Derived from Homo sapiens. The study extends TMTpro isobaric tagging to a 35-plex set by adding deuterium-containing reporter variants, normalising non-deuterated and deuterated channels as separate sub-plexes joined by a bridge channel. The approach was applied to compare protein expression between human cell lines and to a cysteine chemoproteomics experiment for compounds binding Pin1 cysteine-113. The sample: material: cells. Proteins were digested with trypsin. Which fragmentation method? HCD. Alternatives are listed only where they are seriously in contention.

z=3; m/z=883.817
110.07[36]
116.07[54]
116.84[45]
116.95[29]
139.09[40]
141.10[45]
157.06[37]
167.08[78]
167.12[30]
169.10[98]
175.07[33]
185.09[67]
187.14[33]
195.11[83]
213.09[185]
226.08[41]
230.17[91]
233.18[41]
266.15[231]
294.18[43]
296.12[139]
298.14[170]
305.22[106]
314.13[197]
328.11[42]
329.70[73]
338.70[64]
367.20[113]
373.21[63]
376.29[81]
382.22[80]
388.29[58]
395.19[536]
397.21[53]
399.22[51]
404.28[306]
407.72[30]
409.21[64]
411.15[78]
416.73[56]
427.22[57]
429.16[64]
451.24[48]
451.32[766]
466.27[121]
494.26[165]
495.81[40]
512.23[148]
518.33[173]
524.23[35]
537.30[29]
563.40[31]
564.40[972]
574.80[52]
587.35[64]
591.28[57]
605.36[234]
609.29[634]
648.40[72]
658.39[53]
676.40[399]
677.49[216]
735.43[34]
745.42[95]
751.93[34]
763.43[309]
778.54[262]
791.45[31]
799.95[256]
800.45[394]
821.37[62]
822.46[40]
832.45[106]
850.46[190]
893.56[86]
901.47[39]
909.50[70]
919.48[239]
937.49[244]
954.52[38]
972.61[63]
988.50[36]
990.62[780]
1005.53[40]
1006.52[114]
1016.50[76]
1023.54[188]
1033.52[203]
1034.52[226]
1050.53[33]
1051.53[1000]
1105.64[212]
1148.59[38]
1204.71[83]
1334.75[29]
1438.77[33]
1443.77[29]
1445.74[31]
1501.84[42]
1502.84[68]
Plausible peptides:
#1 [+304.2071]-VNSASSSNPPAEVDPDTILK[+304.2071] [very high, 99%]
Modified residues: a TMTpro tag on the N-terminus and a TMTpro tag on K20; Chemical formula: C102[13C]14H191N25[15N]4O40; Monoisotopic mass: 2648.4154 Da; Explained intensity: 84%; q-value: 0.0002; Species: Homo sapiens; Observed mass: 2648.429 Da; Residues whose order the peaks leave open: P10-E12
Peak labels: internal-PA-CO 141.10, internal-SS-H2O 157.06, internal-PP-CO 167.12, internal-PA 169.10, internal-SS 175.07, internal-DP-CO 185.09, internal-PP 195.11, internal-DP 213.09, internal-PPA 266.15, internal-PDT-H2O 296.12, internal-PAE 298.14, cleaved tag 305.22, internal-PDT 314.13, internal-DPD 328.11, a1 376.29, internal-PPAE 395.19, internal-PAEV 397.21, b1 404.28, internal-PDTI 427.22, internal-DPDT 429.16, y1 451.32, internal-PPAEV 494.26, y6 2+ 495.81, internal-PAEVD 512.23, b2 518.33, y2 564.40, b3-H2O 587.35, b3 605.36, internal-PPAEVD 609.29, a4 648.40, b4-H2O 658.39, b4 676.40, y3 677.49, a5 735.43, b5-H2O 745.42, b5 763.43, y4 778.54, y12 2+ 799.95, y12 2+ isotope 800.45, a6 822.46, b6-H2O 832.45, b6 850.46, y5 893.56, a7 909.50, b7-H2O 919.48, b7 937.49, y6-H2O 972.61, y6 990.62, a8 1023.54, b8-H2O 1033.52, b8-NH3 1034.52, b8 1051.53, y7 1105.64, b9 1148.59, y8 1204.71, y11 1501.84, y11 isotope 1502.84